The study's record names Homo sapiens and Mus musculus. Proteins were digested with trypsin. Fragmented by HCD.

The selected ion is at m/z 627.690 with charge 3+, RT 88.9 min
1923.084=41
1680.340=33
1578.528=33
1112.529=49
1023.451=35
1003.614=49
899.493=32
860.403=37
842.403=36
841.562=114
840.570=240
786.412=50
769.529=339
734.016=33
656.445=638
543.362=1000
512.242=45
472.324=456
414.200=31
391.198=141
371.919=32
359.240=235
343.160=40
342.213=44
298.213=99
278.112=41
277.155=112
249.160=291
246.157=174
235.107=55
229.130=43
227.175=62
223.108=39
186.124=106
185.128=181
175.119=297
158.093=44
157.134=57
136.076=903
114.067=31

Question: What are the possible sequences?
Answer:
1. LYNVEATSYALLALLAR, 0.99

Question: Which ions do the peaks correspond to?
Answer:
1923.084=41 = ?
1680.340=33 = ?
1578.528=33 = ?
1112.529=49 = b10
1023.451=35 = ?
1003.614=49 = ?
899.493=32 = ?
860.403=37 = ?
842.403=36 = ?
841.562=114 = ?
840.570=240 = y8
786.412=50 = ?
769.529=339 = y7
734.016=33 = ?
656.445=638 = y6
543.362=1000 = y5
512.242=45 = ?
472.324=456 = y4
414.200=31 = internal-NVEA
391.198=141 = b3
371.919=32 = ?
359.240=235 = y3
343.160=40 = internal-NVE
342.213=44 = y3-NH3
298.213=99 = internal-ALL
278.112=41 = internal-YN
277.155=112 = b2
249.160=291 = a2
246.157=174 = y2
235.107=55 = internal-YA
229.130=43 = y2-NH3
227.175=62 = internal-LL
223.108=39 = ?
186.124=106 = ?
185.128=181 = internal-AL
175.119=297 = y1
158.093=44 = y1-NH3
157.134=57 = internal-AL-CO
136.076=903 = imm. Y
114.067=31 = ?